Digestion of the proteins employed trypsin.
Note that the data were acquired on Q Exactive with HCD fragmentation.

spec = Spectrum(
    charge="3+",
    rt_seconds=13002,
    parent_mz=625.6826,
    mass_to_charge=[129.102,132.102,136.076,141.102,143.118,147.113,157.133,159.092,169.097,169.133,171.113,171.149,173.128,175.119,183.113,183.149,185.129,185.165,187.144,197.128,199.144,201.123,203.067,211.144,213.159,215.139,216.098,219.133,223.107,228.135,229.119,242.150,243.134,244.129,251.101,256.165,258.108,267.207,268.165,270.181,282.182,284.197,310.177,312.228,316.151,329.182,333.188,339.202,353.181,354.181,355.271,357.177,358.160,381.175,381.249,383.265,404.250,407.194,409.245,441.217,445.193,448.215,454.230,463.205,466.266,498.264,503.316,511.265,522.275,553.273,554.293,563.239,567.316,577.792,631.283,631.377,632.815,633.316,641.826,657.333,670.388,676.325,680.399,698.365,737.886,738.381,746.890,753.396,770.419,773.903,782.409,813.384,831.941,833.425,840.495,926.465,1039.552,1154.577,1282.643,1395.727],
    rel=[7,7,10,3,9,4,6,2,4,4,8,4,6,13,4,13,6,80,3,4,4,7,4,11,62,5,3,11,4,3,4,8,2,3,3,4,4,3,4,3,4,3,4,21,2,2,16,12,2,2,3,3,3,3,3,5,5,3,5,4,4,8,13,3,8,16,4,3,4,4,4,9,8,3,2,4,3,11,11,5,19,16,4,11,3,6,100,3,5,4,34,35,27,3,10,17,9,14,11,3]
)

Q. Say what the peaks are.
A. 141.102 internal-AP-CO, 143.118 internal-VA-CO, 169.097 internal-AP, 171.113 internal-VA, 171.149 internal-VV-CO, 175.119 y1, 183.149 internal-PL-CO, 185.165 a2, 199.144 internal-VV, 201.123 internal-DL-CO, 203.067 internal-DS, 211.144 internal-PL, 213.159 b2, 216.098 y4-NH3++, 229.119 internal-DL, 242.150 internal-LQ, 268.165 internal-VAP, 270.181 internal-VVA, 282.182 internal-APL, 312.228 b3, 333.188 y3, 339.202 internal-PLQ, 355.271 a4, 357.177 internal-LQD, 381.249 internal-VAPL, 383.265 b4, 407.194 y7++, 448.215 y4, 454.230 internal-PLQD, 563.239 y5, 567.316 internal-PLQDL, 577.792 y10++, 632.815 y11-H2O++, 641.826 y11++, 676.325 y6, 680.399 internal-PLQDLL, 698.365 y12++, 737.886 y13-H2O++, 738.381 y13-NH3++, 746.890 y13++, 773.903 y14-NH3++, 782.409 y14++, 813.384 y7, 831.941 y15++, 926.465 y8, 1039.552 y9, 1154.577 y10, 1282.643 y11, 1395.727 y12

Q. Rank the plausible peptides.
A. LVVAPLQDLLHLDDSAR
Conf.: 0.99

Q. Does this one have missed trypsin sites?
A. The peptide contains none.

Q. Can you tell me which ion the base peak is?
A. The m/z 746.890 peak is y13++, meaning the last 13 residues (PLQDLLHLDDSAR), charge 2+.